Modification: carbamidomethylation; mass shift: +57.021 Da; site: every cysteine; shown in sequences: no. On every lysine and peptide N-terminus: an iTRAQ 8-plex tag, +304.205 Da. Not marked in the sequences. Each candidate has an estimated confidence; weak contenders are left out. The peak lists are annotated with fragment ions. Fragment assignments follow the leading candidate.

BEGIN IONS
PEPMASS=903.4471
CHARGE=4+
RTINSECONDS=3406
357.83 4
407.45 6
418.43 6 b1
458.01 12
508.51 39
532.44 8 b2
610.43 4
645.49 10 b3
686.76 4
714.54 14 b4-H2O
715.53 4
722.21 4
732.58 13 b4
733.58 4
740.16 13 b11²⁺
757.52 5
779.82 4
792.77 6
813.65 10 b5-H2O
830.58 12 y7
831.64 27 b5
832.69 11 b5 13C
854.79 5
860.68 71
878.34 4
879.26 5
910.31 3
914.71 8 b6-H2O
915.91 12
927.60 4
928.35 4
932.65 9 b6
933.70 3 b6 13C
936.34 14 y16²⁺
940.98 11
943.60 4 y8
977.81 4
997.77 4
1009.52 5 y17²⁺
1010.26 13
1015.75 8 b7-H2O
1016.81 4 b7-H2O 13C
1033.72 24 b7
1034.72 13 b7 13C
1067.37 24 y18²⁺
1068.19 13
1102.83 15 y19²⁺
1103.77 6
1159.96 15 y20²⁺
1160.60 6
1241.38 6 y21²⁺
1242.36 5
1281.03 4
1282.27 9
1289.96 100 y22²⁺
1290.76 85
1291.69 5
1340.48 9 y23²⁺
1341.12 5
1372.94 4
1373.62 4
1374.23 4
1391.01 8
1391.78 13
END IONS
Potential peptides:
  LNLSVTTPYNADFDGDEM(+15.99)NLHLPQSLETR, 99%
Monoisotopic mass: 3609.7564 Da
Intensity explained: 49%
Backbone bonds with an ion: 15 of 28
Precursor neutral mass: 3609.759 Da

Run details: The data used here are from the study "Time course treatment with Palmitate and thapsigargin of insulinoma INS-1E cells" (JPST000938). Material from Rattus rattus was analysed. The sample: material: INS-1E insulinoma cells; strain: INS-1E. The digest was prepared with trypsin. Spectra were recorded on LTQ Orbitrap Velos using CID fragmentation. Fragments were measured at unit resolution, so match them within 0.5 m/z.